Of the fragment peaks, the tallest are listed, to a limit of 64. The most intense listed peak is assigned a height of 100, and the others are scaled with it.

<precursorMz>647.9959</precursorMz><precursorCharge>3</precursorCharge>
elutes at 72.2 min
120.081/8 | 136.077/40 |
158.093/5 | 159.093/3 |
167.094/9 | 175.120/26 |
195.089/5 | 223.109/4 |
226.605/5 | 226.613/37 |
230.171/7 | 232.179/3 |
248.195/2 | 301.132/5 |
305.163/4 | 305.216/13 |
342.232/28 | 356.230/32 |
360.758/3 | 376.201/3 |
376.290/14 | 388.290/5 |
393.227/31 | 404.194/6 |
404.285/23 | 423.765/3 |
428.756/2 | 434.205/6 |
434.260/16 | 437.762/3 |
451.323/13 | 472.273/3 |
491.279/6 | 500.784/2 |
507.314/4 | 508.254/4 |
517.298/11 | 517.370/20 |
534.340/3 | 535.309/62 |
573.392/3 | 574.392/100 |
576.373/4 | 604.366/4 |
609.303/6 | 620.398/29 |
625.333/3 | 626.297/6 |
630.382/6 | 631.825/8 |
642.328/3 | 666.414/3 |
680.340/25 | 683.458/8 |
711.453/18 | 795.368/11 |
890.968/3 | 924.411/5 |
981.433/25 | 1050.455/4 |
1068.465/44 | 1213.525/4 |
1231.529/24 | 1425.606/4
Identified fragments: 175.120 -> y1+ +R, 393.227 -> y3+ +AF, 508.254 -> y4+ +D, 609.303 -> y5+ +T, 680.340 -> y6+ +A, 795.368 -> y7+ +D, 924.411 -> y8+ +E, 981.433 -> y9+ +G, 1068.465 -> y10+ +S, 1231.529 -> y11+ +Y, 1425.606 -> y13+ +GH, 404.285 -> b1+ +(+304.21)-V, 517.370 -> b2+ +I, 574.392 -> b3+ +G, 711.453 -> b4+ +H, 356.230 -> b4++, 437.762 -> b5++ +Y, 631.825 -> b9++, 158.093 -> y1-NH3+, 305.163 -> y2-NH3+, 376.201 -> y3-NH3+, 1050.455 -> y10-H2O+, 1213.525 -> y11-H2O+, 428.756 -> b5-H2O++, 472.273 -> b6-H2O++, 500.784 -> b7-H2O++, 376.290 -> a1+, 683.458 -> a4+, 167.094 -> internal GH-CO, 195.089 -> internal GH, 301.132 -> internal HY, 120.081 -> imm F, 136.077 -> imm Y, 305.216 -> tag ion
Potential peptides:
#1 (+304.21)-VIGHYSGEDATDAFR (prob. 99%)
Theoretical neutral mass: 1940.9553 Da; Precursor mass error: +5.4 ppm; Bond coverage: 13 of 14; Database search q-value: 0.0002; Protein match: Acyl-CoA 6-desaturase (Fads2, Q9Z0R9); Neutral mass: 1940.966 Da; Order not fixed by the main ion series: A13-F14

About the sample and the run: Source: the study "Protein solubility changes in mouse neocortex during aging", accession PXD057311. The origin of the sample is Mus musculus. Digestion of the proteins employed trypsin. MS/MS on Orbitrap Exploris 480, fragmentation by HCD.